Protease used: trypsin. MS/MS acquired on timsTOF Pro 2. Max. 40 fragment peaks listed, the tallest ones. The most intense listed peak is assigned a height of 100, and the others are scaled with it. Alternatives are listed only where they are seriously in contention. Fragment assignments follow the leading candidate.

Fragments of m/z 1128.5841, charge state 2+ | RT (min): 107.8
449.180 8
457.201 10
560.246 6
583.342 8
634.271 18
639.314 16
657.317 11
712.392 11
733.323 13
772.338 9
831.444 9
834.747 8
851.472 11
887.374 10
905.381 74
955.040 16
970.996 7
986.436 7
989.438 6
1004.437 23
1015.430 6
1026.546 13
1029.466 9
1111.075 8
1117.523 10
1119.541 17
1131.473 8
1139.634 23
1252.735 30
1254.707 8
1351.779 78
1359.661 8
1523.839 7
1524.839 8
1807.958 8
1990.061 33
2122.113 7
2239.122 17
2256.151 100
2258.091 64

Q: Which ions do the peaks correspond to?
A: 449.180 = y4; 634.271 = y6; 733.323 = y7; 905.381 = y9; 1004.437 = y10; 1117.523 = y11; 1359.661 = y13; 583.342 = b5; 712.392 = b6; 1026.546 = b9; 1139.634 = b10; 1252.735 = b11; 1351.779 = b12; 1523.839 = b14; 1807.958 = b17; 887.374 = y9-H2O; 986.436 = y10-H2O; 831.444 = b16-H2O^2+; 1990.061 = b19-H2O; 2256.151 = precursor; 1524.839 = b14 iso1

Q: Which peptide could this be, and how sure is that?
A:
1. NIILEEGKEILVGDVGQTVDD (confident, 99%)

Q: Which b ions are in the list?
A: b5, b6, b9, b10, b11, b12, b14 and b17.

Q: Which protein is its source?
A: Cofilin-1 (CFL1, P23528), residues 46 to 66.